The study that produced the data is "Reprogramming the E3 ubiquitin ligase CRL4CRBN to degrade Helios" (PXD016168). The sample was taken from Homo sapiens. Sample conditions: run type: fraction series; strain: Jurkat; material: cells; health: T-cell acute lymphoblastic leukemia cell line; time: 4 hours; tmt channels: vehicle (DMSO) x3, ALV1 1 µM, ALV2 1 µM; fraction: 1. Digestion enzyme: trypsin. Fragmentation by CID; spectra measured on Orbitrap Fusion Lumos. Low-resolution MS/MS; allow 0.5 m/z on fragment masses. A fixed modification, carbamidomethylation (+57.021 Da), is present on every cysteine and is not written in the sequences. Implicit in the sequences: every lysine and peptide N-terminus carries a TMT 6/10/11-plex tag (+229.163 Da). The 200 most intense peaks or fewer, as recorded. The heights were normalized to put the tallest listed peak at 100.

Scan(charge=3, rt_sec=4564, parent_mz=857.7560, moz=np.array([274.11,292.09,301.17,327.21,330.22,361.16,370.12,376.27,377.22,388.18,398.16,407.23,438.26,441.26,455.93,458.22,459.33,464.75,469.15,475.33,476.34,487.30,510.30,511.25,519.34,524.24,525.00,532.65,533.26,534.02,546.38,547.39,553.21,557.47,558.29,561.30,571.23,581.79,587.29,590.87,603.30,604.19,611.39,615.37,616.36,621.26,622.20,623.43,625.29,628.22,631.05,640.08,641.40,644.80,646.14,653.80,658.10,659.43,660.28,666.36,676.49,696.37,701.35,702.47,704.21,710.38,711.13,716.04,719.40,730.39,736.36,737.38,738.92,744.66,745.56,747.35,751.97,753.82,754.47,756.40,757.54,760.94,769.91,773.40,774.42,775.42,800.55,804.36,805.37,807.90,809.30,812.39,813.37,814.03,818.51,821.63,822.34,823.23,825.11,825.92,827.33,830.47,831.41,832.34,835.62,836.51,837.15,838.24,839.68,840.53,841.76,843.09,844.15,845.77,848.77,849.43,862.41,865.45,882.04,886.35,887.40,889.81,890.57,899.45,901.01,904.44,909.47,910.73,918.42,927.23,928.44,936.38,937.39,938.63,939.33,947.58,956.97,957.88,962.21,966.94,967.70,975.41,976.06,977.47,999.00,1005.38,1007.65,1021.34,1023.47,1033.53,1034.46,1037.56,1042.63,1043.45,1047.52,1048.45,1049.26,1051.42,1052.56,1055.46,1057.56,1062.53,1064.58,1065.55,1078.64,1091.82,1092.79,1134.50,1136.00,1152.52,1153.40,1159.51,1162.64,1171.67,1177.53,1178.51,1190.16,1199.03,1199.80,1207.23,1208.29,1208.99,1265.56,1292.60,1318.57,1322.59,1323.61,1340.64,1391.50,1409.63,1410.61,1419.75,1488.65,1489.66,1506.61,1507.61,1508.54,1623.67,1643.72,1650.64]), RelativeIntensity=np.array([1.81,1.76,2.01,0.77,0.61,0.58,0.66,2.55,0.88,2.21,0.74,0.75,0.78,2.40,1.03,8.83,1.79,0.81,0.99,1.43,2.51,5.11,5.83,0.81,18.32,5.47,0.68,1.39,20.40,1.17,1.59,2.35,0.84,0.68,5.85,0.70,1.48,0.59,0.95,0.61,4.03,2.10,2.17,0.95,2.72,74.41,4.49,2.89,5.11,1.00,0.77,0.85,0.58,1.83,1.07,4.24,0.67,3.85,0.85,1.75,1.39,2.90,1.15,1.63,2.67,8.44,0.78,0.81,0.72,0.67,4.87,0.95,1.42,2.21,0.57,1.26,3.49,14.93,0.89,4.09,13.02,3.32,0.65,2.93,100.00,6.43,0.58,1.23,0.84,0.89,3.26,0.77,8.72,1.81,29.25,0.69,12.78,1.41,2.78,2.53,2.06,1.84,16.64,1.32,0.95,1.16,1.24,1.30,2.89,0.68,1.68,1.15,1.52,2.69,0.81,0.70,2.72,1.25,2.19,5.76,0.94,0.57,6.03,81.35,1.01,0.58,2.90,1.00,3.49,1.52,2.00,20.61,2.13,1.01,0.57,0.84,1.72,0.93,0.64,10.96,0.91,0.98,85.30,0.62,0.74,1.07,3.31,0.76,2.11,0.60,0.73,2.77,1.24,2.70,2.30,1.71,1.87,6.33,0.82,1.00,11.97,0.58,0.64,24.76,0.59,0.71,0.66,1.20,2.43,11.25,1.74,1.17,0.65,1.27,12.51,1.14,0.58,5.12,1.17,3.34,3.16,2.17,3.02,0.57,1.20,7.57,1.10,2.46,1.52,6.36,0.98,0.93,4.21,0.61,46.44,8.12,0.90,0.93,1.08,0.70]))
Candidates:
- ASVATDGPHPSGLTDSLDYPGER (prob. 0.99)
Elemental formula: C107[13C]4H172N29[15N]O40
Calculated monoisotopic mass: 2570.2452 Da
Mass error: +0.4 ppm
From protein: GDNF-inducible zinc finger protein 1 (GZF1, Q9H116)
Ions assigned: 301.17 = b1 | 388.18 = b2 | 441.26 = y4-NH3 | 458.22 = y4 | 487.30 = b3 | 533.26 = b9^2 | 558.29 = b4 | 603.30 = y5-H2O | 604.19 = y5-H2O M+1 | 621.26 = y5 | 622.20 = y5 M+1 | 625.29 = b11^2 | 653.80 = b12^2 | 659.43 = b5 | 660.28 = b5 M+1 | 710.38 = b13^2 | 736.36 = y6 | 737.38 = y6 M+1 | 753.82 = y14^2 | 756.40 = b6-H2O | 760.94 = b14^2 | 774.42 = b6 | 775.42 = b6 M+1 | 813.37 = b7-H2O or y15-H2O^2 | 818.51 = b15^2 | 822.34 = y15^2 | 831.41 = b7 | 832.34 = b7 M+1 | 899.45 = y17^2 | 909.47 = b17-H2O^2 | 936.38 = y8 | 937.39 = y8 M+1 | 966.94 = b18-H2O^2 | 976.06 = b18^2 | 1007.65 = y19^2 | 1037.56 = a9 | 1047.52 = b9-H2O | 1048.45 = b9-H2O M+1 | 1051.42 = y9 | 1052.56 = y9 M+1 | 1057.56 = b19^2 | 1065.55 = b9 | 1136.00 = y22^2 | 1152.52 = y10 | 1153.40 = y10 M+1 | 1199.03 = b22^2 | 1265.56 = y11 | 1322.59 = y12 | 1323.61 = y12 M+1 | 1409.63 = y13 | 1410.61 = y13 M+1 | 1488.65 = y14-H2O | 1489.66 = y14-H2O M+1 | 1506.61 = y14 | 1507.61 = y14 M+1